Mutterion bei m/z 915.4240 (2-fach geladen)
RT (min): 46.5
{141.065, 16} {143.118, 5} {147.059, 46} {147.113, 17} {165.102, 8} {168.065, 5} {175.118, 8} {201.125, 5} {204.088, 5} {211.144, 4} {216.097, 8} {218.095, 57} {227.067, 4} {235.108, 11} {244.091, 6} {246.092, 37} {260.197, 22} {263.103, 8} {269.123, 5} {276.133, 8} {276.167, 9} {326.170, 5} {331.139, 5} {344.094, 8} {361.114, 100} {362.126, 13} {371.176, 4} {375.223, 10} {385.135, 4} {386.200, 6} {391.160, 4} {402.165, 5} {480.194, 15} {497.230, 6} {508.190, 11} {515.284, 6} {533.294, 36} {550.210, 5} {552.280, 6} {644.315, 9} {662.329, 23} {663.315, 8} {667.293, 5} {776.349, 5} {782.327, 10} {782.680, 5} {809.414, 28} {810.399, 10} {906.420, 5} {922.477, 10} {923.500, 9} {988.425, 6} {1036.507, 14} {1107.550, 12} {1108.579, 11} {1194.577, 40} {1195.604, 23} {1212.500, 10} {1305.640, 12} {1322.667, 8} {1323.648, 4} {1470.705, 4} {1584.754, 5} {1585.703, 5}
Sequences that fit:
* C[+71.0371]ADFQSANLFEGTDLK (0.75)
* other (0.25)
Precursor neutral mass: 1828.833 Da
Annotated peaks: {"147.113": "y1", "260.197": "y2", "375.223": "y3", "533.294": "y5", "662.329": "y6", "809.414": "y7", "922.477": "y8", "1107.550": "y10", "1194.577": "y11", "1322.667": "y12", "1584.754": "y14", "246.092": "b2", "361.114": "b3", "508.190": "b4", "515.284": "y5-H2O", "644.315": "y6-H2O", "1305.640": "y12-NH3", "147.059": "a1", "218.095": "a2", "480.194": "a4", "906.420": "prec-H2O^2", "216.097": "int. QS", "235.108": "int. DF-CO", "263.103": "int. DF", "276.133": "int. FQ", "386.200": "int. SANL", "391.160": "int. DFQ"}

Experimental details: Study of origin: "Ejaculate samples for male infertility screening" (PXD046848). Organism: Homo sapiens. Sample conditions: material: seminal plasma; clinical group: healthy normozoospermic fertile. Digestion was done with trypsin. The instrument was Q Exactive HF.